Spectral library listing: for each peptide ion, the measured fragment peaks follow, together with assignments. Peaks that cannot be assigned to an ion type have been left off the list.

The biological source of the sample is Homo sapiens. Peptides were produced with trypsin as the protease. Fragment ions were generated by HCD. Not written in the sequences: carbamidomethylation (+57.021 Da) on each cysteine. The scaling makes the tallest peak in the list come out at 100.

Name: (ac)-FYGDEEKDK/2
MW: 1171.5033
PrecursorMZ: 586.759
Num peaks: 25
102.055 3 E immonium
120.081 29 F immonium
129.102 16 y1-18
130.086 7 y1-17
136.076 100 Y immonium
147.113 6 y1
162.091 24 a1
173.055 3 int(GD)
190.086 5 b1
193.097 2 int(YG-28)
221.091 3 int(YG)
245.076 2 int(DE)
259.091 3 int(EE)
262.139 5 y2
302.097 3 int(GDE)
336.120 4 int(YGD)
353.149 3 b2
390.235 6 y3
431.139 3 int(GDEE)
492.217 8 y8^2
519.275 4 y4
648.318 5 y5
763.344 5 y6
820.367 23 y7
983.431 10 y8
Confidence in the match: 99%

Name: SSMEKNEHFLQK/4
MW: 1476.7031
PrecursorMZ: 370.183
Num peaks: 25
110.072 20 H immonium
120.081 42 F immonium
129.103 100 y1-18
130.087 35 y1-17
147.077 70 a2
147.113 44 y1
175.072 34 b2
191.085 65 int(SM-28)
219.080 25 int(SM)
233.096 17 int(ME-28)
242.150 13 int(LQ)
257.161 18 y2-18
258.145 34 y2-17
261.091 17 int(ME)
275.172 16 y2
388.256 39 y3
435.220 25 y10^3
458.239 14 y7^2
464.231 36 y11^3
522.284 21 y8^2
535.325 67 y4
577.802 29 y9-18^2
586.808 35 y9^2
672.382 17 y5
915.472 18 y7
Confidence in the match: 99%